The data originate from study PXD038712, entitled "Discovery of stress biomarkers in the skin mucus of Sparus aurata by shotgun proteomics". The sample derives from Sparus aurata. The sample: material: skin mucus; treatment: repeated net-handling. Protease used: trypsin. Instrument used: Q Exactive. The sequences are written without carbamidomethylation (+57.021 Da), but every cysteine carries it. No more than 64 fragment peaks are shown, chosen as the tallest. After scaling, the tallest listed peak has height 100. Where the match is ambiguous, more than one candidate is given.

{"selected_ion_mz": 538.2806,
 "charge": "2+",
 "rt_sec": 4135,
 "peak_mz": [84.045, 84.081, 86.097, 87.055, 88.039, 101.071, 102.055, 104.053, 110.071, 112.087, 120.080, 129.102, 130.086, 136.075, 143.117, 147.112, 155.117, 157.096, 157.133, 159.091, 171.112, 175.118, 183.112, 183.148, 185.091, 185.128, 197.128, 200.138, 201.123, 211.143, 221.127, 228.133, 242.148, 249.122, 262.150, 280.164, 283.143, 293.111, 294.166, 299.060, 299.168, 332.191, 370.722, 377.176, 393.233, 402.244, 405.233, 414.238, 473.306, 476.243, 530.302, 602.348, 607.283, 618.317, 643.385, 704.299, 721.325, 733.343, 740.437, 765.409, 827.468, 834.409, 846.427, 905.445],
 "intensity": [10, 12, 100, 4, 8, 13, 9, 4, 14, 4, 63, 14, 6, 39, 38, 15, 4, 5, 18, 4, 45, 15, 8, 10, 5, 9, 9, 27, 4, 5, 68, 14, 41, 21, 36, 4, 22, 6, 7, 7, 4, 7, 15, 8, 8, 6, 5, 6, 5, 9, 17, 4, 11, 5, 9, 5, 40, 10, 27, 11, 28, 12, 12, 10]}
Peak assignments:
86.097 → imm. L/I
87.055 → imm. N
88.039 → imm. D
104.053 → imm. M
112.087 → imm. R-NH3
143.117 → a2
171.112 → b2
175.118 → y1
242.148 → b3
262.150 → y2
299.168 → int. AIN
377.176 → y3
476.243 → y4
607.283 → y5
704.299 → y6-NH3
721.325 → y6
834.409 → y7
905.445 → y8
Leading candidate: GLAINMVDSR
Assignment confidence: confident
PTMs: none
Formula: C44H78N14O15S
Theoretical neutral mass: 1074.5492 Da
Error: -2.4 ppm
Share of listed intensity explained: 39%
Cleavages seen: 8 of 9
Protein: RNA helicase (DDX19B, A0A671WUS6)
Position in protein: 450-459
Probable second peptide in the scan: TFSPIQINR, charge 2, m/z 538.30; its peaks: b2 249.122, y3 402.244, y4 530.302, y5 643.385, y6 740.437, y7 827.468